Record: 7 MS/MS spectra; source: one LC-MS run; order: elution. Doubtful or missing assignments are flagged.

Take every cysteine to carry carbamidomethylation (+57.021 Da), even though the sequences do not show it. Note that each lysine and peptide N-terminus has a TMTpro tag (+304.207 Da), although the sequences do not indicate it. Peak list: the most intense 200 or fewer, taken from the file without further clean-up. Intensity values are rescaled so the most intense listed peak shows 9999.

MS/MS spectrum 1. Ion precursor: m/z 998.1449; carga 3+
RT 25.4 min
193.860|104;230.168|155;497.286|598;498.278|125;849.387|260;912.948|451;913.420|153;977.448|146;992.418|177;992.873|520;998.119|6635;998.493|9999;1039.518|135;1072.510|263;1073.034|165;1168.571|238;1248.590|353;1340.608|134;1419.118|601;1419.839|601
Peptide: GNEEDKENQGDETQGQQPPQR (confidence 0.90)
PTMs: only the fixed ones
Molecular formula: C109[13C]14H196N34[15N]4O48
Cleavages seen: 5 of 20
Measured neutral mass: 2991.413 Da
Peak identities: 497.29: y(4) | 912.95: b(11)^2 | 1248.59: b(17)^2 | 849.39: b(5) | 1168.57: y(10) | 977.45: b(12)^2 | 1039.52: y(9) | 1340.61: y(12)

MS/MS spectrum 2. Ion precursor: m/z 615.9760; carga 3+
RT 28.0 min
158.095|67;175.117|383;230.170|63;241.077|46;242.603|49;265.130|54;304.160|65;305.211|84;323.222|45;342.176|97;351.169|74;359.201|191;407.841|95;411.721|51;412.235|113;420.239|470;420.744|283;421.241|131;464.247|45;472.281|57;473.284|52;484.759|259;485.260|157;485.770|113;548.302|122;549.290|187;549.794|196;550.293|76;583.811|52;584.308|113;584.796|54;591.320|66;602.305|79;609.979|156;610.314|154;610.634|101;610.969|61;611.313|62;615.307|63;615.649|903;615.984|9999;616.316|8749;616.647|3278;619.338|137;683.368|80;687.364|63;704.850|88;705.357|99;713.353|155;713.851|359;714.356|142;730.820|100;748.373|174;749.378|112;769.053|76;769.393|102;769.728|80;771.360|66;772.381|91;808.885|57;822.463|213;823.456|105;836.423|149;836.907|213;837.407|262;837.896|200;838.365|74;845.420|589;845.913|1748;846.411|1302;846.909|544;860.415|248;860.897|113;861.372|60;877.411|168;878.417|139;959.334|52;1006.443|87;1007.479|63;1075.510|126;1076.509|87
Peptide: DQAEEEPNRIPSR via the M+1 peak (confidence 0.90)
PTMs: only the fixed ones
Molecular formula: C70[13C]7H126N22[15N]2O28
Cleavages seen: 9 of 12
Measured neutral mass: 1844.906 Da (M+1 peak)
Peak identities: 615.98: prec^3 M+1 | 616.32: prec^3 M+2 | 616.65: prec^3 M+3 | 615.65: prec^3 | 420.24: b(1) | 175.12: y(1) | 713.85: y(12)^2 M+1 | 484.76: y(8)^2 | 822.46: y(7)-17 | 549.79: y(9)^2 M+1 | 359.20: y(3) | 549.29: y(9)^2 | 748.37: b(4) | 877.41: b(5) | 485.26: y(8)^2 M+1 | 609.98: prec-17^3 | 713.35: y(12)^2 | 610.31: prec-17^3 M+1 | 714.36: y(12)^2 M+2 | 878.42: b(5) M+1 | 619.34: b(3) | 421.24: b(1) M+1 | 548.30: b(2) | 749.38: b(4) M+1 | 705.36: y(12)-17^2 M+1 | 342.18: y(3)-17 | 704.85: y(12)-17^2 | 1006.44: b(6) | 305.21: cleaved tag | 602.31: b(3)-17 | 550.29: y(9)^2 M+2 | 158.10: y(1)-17 | 472.28: y(4)

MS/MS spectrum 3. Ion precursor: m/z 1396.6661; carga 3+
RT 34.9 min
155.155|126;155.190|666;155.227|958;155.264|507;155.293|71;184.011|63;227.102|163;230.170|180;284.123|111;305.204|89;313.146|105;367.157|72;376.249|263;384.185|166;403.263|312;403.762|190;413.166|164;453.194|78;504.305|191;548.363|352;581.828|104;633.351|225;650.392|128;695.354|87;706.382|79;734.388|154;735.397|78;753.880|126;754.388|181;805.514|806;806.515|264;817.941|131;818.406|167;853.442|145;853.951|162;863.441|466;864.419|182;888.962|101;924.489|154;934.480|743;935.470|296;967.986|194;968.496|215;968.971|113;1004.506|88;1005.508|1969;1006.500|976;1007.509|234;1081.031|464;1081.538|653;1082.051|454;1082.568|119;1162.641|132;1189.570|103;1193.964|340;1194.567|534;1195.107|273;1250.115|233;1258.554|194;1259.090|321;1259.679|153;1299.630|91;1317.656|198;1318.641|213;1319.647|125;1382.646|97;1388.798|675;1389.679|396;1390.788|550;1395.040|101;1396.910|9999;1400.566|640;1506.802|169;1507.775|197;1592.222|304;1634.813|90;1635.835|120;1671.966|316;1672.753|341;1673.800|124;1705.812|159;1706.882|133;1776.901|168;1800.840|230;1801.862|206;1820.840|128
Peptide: AQETEAAPSQAPADEPEPESAAAQSQENQDTRPK via the M+1 peak (confidence 0.75) / AQETEAAPSQ(+0.98)APADEPEPESAAAQSQENQDTRPK (confidence 0.05)
A deamidated peptide is hard to tell from a heavier isotope of the unmodified one.
Measured neutral mass: 4186.976 Da (M+1 peak)
Peak identities for the first candidate: 1005.51: b(7) | 805.51: y(4) | 934.48: b(6) | 1081.54: y(17)^2 M+1 | 863.44: b(5) | 1081.03: y(17)^2 | 548.36: y(2) | 403.26: y(4)^2 | 806.52: y(4) M+1 | 376.25: b(1) | 1250.12: y(20)-17^2 | 1800.84: b(15) | 633.35: b(3) | 968.50: y(15)^2 M+1 | 1317.66: b(10) | 967.99: y(15)^2 | 504.31: b(2) | 403.76: y(4)^2 M+1 | 754.39: y(10)^2 M+1 | 1506.80: y(10) | 1776.90: y(13) | 384.19: internal-APSQ | 413.17: internal-PADE | 227.10: internal-EP | 853.95: y(12)^2 M+1 | 924.49: y(14)^2 | 734.39: b(4) | 853.44: y(12)^2 | 1162.64: y(7) | 753.88: y(10)^2 | 284.12: internal-PAD | 313.15: internal-PSQ | 581.83: y(7)^2 | 1189.57: b(9) | 888.96: y(13)^2 | 1299.63: b(10)-18 | 1634.81: y(11) | 453.19: internal-EPEP | 735.40: b(4) M+1

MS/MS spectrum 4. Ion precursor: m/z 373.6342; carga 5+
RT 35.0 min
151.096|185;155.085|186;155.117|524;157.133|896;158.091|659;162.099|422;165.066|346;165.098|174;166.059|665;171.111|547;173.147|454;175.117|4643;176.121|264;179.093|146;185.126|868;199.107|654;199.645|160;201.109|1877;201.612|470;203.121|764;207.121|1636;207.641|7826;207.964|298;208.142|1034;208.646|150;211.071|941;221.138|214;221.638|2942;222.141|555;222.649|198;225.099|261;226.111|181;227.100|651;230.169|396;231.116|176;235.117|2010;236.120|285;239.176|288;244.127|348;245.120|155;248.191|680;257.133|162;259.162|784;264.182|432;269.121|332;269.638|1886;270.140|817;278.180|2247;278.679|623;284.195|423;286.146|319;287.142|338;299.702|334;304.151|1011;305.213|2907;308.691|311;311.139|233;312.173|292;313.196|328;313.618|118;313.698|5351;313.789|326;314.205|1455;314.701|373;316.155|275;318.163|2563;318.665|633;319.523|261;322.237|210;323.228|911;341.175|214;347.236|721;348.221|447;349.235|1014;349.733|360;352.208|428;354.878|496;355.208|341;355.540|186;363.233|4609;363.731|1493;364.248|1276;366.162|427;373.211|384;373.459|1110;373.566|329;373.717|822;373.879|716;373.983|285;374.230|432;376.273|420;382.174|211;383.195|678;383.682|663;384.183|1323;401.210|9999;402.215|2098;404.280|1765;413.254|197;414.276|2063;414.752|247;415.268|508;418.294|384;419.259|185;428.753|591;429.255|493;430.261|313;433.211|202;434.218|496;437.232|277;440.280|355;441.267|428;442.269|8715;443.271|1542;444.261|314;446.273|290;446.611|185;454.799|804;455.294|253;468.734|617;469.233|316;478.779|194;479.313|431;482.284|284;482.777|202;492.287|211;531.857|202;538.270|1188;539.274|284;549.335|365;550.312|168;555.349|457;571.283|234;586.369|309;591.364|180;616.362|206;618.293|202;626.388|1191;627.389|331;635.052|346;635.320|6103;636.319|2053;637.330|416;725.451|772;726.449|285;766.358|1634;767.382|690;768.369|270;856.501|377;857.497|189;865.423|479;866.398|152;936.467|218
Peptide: no confident match
Measured neutral mass: 1863.135 Da

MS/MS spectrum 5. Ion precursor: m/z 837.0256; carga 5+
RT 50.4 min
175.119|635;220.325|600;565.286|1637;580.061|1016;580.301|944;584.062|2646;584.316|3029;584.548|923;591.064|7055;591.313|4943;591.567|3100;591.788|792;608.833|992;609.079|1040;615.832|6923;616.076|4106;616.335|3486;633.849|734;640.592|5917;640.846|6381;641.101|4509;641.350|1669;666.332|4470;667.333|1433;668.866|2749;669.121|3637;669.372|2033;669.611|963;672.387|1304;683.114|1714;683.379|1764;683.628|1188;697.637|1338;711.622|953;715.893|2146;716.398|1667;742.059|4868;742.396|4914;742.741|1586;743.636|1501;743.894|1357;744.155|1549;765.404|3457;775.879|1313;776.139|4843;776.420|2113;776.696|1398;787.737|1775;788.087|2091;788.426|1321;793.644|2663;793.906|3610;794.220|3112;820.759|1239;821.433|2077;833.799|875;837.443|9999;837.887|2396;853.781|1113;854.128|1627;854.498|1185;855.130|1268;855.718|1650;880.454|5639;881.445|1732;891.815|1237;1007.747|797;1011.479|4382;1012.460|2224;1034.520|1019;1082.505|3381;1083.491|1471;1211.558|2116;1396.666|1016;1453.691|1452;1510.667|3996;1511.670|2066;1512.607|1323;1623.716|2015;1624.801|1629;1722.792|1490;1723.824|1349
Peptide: FRTERPVNSAALSPNYDHVVLGGGQEAMDVTTTSTR (confidence 0.90)
PTMs: only the fixed ones
Molecular formula: C172[13C]7H287N51[15N]2O60S
Cleavages seen: 10 of 35
Measured neutral mass: 4180.092 Da
Peak identities: 880.45: y(8) | 666.33: y(6) | 1011.48: y(9) | 1510.67: y(15) | 765.40: y(7) | 1082.51: y(10) | 1211.56: y(11) | 821.43: b(4)-17 | 1511.67: y(15) M+1 | 565.29: y(5) | 1722.79: y(17) | 667.33: y(6) M+1 | 175.12: y(1)

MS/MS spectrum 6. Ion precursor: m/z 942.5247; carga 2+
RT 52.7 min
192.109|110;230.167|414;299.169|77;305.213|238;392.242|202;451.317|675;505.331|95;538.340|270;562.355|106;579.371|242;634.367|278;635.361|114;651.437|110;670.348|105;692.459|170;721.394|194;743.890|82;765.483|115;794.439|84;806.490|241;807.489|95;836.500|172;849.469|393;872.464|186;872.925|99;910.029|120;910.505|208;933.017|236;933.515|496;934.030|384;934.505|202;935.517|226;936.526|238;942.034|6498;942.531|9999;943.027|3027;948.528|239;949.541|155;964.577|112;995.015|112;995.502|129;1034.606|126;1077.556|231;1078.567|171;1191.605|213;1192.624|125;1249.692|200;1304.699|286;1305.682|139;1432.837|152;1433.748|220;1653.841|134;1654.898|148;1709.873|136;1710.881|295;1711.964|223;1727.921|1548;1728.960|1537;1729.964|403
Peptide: SLESQVENLQK via the M+1 peak (confidence 0.90)
PTMs: only the fixed ones
Molecular formula: C69[13C]14H141N17[15N]4O27
Cleavages seen: 10 of 10
Measured neutral mass: 1883.035 Da (M+1 peak)
Peak identities: 942.53: prec^2 M+1 | 942.03: prec^2 | 943.03: prec^2 M+2 | 451.32: y(1) | 933.52: prec-17^2 | 849.47: b(5) | 1304.70: b(9) | 634.37: b(3) | 579.37: y(2) | 806.49: y(4) | 948.53: b(6) | 305.21: cleaved tag | 933.02: prec-18^2 | 1077.56: b(7) | 1191.61: b(8) | 392.24: b(1) | 1249.69: y(8) | 721.39: b(4) | 1078.57: b(7) M+1 | 692.46: y(3) | 1034.61: y(6) | 562.36: y(2)-17 | 505.33: b(2) | 807.49: y(4) M+1

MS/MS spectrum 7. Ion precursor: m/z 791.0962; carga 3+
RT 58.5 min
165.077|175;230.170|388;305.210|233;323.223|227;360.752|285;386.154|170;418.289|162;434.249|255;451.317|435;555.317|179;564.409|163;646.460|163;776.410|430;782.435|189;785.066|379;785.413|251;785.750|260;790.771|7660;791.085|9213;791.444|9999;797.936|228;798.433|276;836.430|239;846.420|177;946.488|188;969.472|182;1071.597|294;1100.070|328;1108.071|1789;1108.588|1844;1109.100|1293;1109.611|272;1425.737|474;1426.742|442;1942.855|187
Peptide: EVQDLFEAQGNDRLK via the M+1 peak (confidence 0.85)
PTMs: only the fixed ones
Molecular formula: C91[13C]14H170N24[15N]4O33
Cleavages seen: 5 of 14
Measured neutral mass: 2370.267 Da (M+1 peak)
Peak identities: 451.32: y(1) | 776.41: b(4) | 360.75: y(3)^2 | 798.43: y(11)^2 M+1 | 434.25: b(1) | 305.21: cleaved tag | 797.94: y(11)^2 | 564.41: y(2)

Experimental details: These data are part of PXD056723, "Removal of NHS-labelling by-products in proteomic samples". Species in the dataset: Homo sapiens and Bos taurus. Experimental condition: strain: Expi293; material: cell line tryptic peptides; treatment: Tris quench. Proteolysis was carried out with trypsin. Acquired on Orbitrap Ascend with HCD.